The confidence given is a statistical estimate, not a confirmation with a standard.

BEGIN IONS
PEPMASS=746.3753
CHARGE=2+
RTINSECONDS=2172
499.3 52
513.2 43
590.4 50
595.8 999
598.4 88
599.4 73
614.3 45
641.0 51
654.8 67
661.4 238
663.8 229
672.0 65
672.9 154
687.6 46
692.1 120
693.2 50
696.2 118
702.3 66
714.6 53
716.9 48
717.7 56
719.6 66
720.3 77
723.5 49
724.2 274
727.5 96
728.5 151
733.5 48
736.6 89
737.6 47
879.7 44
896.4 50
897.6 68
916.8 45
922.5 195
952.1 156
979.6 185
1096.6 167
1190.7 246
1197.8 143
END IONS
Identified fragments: 513.2 b5, 595.8 y11++, 661.4 y12++, 672.9 b13++, 720.3 b7-H2O, 896.4 b9, 979.6 y9, 1096.6 b11, 1190.7 y11, 1197.8 b12
Possible peptides:
  GLMPNPKTGTVTFE [near certain, 99%]
Mods: none
Elemental formula: C66H106N16O21S
Precursor error: -5.3 ppm
Intensity explained: 47%
Backbone bonds with an ion: 7 of 13
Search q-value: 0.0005
Protein: Large ribosomal subunit protein uL1 (rplA, Q06797)
Residues: 135-148
Taxon: Bacillus subtilis
Precursor neutral mass: 1490.736 Da
Residues whose order the peaks leave open: G1-L2, P4-N5, P6-G9, T10-V11

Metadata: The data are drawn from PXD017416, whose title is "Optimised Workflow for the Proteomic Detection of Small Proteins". Source organism: Bacillus subtilis subsp. subtilis str. 168. The sample: strain: 168 trp+; material: cells (intracellular proteins); extract: Arg-C digest; method: LTQ Orbitrap Elite, CID. The fragments were produced by CID. Fragment masses are of low resolution, good to about 0.5 m/z.